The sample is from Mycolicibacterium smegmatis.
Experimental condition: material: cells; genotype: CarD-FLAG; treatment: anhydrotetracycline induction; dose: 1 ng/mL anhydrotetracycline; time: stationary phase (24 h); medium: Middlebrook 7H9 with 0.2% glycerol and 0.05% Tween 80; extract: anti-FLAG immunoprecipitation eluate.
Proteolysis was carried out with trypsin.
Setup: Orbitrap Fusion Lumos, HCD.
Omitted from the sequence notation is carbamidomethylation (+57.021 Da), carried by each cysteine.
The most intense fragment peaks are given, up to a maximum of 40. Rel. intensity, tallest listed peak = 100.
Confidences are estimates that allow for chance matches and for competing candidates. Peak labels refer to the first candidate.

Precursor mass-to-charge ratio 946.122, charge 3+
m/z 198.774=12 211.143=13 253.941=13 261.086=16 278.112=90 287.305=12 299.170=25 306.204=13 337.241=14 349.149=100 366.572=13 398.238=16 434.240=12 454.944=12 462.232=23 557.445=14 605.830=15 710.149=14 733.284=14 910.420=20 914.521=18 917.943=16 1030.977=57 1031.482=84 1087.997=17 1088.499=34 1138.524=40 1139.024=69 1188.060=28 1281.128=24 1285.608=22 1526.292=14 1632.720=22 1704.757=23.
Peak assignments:
910.42: y7
1138.52: y9
1285.61: y10
1632.72: y13
1030.98: y17++
1088.00: y18++
1188.06: y20++
278.11: b2
349.15: b3
462.23: b4
261.09: b2-NH3
434.24: a4
211.14: int PL
299.17: int NAL
398.24: int NALV
1031.48: y17++ M+1
1088.50: y18++ M+1
Matches: {"YNALVTNPLFASMEFIDDKDEFTR": "90%"}
Modified residues: none | Molecular formula: C128H190N30O41S | Matched intensity: 67% | Cleavages seen: 9 of 23 | Species: Mycolicibacterium smegmatis | Residues the ladder does not order: Y1-N2, V5-T6, P8-A11, S12-E14, I16-D17, D18-R24